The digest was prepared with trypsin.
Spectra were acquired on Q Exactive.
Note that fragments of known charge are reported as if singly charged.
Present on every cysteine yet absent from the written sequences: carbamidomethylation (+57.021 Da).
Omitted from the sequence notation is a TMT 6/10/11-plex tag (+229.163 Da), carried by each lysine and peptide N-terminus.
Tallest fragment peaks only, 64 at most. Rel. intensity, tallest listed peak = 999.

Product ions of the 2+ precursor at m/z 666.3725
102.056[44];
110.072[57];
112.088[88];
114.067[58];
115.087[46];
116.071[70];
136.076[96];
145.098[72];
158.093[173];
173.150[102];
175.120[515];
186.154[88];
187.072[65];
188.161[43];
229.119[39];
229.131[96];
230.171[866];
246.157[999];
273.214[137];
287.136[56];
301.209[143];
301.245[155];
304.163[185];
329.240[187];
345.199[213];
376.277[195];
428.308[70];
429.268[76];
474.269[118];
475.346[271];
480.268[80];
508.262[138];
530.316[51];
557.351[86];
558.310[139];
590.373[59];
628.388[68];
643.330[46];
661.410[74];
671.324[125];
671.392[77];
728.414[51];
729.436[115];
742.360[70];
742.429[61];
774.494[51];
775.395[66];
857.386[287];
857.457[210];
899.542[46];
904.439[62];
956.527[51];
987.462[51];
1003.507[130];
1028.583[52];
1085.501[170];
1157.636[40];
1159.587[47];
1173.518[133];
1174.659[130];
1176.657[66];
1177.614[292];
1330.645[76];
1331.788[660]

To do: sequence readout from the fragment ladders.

The neutral mass of the precursor (m/z 666.3725, 2+) is 1330.730 Da.

Beginning at water plus a proton (19.018), read the y ions from the C-terminus:
y1 175.120: +156.102 = R
y2 304.163: +129.043 = E
y 775.395: +471.232 = an open gap
y 904.439: +129.044 = E
y 1003.507: +99.068 = V
From the end of the y ladder to the whole peptide (MH+): 328.23 = V with the terminal +229.16

b ions in order from the N-terminus, measured from a proton (1.007):
b1 329.240: +328.233 = V with the terminal +229.16
b2 428.308: +99.068 = V
b3 557.351: +129.043 = E
b4 628.388: +71.037 = A
b5 729.436: +101.048 = T
b7 899.542: +170.106 = a gap, perhaps A + V, or G + L/I
b8 1028.583: +129.041 = E
b9 1157.636: +129.053 = E
Step from the final b ion to the whole peptide (MH+ - H2O): 156.09 = R

These steps get as far as VVEAT(170.106 Da)EER, leaving the gaps open.

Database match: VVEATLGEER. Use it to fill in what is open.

- LG: calculated 170.106, observed 170.106
The whole peptide comes to 1330.730 Da, against 1330.730 measured.

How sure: very high, 99%
Fragment annotation:
102.056  immonium E
112.088  immonium R-NH3
158.093  y1-NH3+
175.120  y1+
230.171  cleaved tag
287.136  y2-NH3+
301.245  a1+
304.163  y2+
329.240  b1+
428.308  b2+
557.351  b3+
628.388  b4+
729.436  b5+
775.395  y7+
899.542  b7+
904.439  y8+
1003.507  y9+
1028.583  b8+
1157.636  b9+